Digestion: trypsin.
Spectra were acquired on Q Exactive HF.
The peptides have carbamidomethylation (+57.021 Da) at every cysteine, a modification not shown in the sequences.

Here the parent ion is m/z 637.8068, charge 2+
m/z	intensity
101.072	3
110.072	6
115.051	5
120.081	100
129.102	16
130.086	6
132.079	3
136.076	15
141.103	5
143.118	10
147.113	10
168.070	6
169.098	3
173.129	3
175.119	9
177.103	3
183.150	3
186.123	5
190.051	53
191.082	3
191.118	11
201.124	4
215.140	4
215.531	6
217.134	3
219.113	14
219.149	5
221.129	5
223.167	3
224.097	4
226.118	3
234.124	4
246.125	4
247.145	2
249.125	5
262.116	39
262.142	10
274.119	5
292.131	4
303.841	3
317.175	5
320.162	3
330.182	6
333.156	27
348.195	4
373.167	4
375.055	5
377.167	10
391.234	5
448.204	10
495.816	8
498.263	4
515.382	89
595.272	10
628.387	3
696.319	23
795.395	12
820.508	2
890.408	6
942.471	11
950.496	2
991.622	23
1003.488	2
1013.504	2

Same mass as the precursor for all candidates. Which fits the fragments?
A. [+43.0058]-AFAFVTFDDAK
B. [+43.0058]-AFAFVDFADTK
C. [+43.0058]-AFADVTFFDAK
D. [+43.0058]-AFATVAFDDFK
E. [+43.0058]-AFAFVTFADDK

E, which is [+43.0058]-AFAFVTFADDK.

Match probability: 85%
Fragment matches: b1+ (115.05), imm F (120.08), y1-H2O+ (129.10), y1-NH3+ (130.09), y1+ (147.11), internal-VT-CO (173.13), internal-FA-CO (191.12), internal-VT (201.12), internal-FA (219.11), internal-FV-CO (219.15), internal-TF-CO (221.13), a2+ (234.12), internal-FV (247.15), internal-TF (249.13), b2+ (262.12), y2+ (262.14), internal-TFA (320.16), internal-FVT-H2O (330.18), b3+ (333.16), internal-FVT (348.20), y3+ (377.17), y4+ (448.20), y5+ (595.27), y6+ (696.32), y7+ (795.40), y8+ (942.47), y9+ (1013.50)